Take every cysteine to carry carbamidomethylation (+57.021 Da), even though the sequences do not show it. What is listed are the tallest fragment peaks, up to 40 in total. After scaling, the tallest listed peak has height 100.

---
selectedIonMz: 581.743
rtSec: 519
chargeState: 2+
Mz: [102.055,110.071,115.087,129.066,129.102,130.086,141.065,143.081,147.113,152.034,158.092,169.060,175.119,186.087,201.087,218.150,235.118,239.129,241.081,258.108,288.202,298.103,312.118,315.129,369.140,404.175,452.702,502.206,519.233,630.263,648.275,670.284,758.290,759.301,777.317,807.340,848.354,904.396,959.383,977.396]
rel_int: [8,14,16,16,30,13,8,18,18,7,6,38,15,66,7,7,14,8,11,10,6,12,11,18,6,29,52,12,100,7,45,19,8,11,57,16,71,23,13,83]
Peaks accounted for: 175.119 y1; 519.233 y4; 648.275 y5; 777.317 y6; 848.354 y7; 977.396 y8; 186.087 b2; 315.129 b3; 502.206 y4-NH3; 630.263 y5-H2O; 759.301 y6-H2O; 959.383 y8-H2O; 169.060 b2-NH3; 298.103 b3-NH3; 369.140 b4-NH3; 158.092 a2; 201.087 internal-EA; 258.108 internal-QE; 102.055 imm. E
Possible identities:
1. GQEAEEPCSR, near certain
Formula: C44H71N15O20S | Share of listed intensity explained: 63% | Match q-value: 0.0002 | Organism: Homo sapiens

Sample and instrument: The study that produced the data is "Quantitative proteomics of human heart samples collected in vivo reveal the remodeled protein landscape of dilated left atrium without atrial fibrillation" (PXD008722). The biological source of the sample is Homo sapiens. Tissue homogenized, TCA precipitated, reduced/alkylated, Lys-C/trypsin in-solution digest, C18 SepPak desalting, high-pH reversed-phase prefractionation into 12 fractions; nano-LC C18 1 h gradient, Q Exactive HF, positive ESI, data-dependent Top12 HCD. Cleaved with trypsin. The fragmentation method was HCD.